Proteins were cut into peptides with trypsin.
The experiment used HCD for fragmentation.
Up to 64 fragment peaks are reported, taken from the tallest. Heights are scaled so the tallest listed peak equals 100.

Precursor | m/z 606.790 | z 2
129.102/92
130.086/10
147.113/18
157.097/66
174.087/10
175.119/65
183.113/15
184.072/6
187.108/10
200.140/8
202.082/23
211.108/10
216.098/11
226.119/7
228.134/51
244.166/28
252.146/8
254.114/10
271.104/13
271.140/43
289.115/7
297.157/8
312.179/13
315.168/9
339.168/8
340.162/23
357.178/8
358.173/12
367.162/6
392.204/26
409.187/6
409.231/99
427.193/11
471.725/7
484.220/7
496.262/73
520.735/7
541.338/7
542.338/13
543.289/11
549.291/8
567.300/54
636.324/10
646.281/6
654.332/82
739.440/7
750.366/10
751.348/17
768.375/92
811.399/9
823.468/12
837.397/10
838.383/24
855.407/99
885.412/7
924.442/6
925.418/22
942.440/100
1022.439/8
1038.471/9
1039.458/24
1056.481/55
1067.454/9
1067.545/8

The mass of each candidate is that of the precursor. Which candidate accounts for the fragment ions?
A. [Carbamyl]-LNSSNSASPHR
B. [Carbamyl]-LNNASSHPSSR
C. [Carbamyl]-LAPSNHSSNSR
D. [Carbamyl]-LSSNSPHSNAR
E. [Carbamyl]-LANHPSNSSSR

A, namely [Carbamyl]-LNSSNSASPHR.

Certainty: confident
Annotation: 175.119 (y1) | 312.179 (y2) | 409.231 (y3) | 496.262 (y4) | 567.300 (y5) | 654.332 (y6) | 768.375 (y7) | 855.407 (y8) | 942.440 (y9) | 471.725 (y9++) | 1056.481 (y10) | 157.097 (b1) | 271.140 (b2) | 358.173 (b3) | 646.281 (b6) | 392.204 (y3-NH3) | 549.291 (y5-H2O) | 636.324 (y6-H2O) | 750.366 (y7-H2O) | 751.348 (y7-NH3) | 837.397 (y8-H2O) | 838.383 (y8-NH3) | 925.418 (y9-NH3) | 1039.458 (y10-NH3) | 254.114 (b2-NH3) | 340.162 (b3-H2O) | 427.193 (b4-H2O) | 129.102 (a1) | 174.087 (int(NS-CO)) | 184.072 (int(NS-H2O)) | 202.082 (int(NS)) | 271.104 (int(NSS-H2O)) | 289.115 (int(NSS))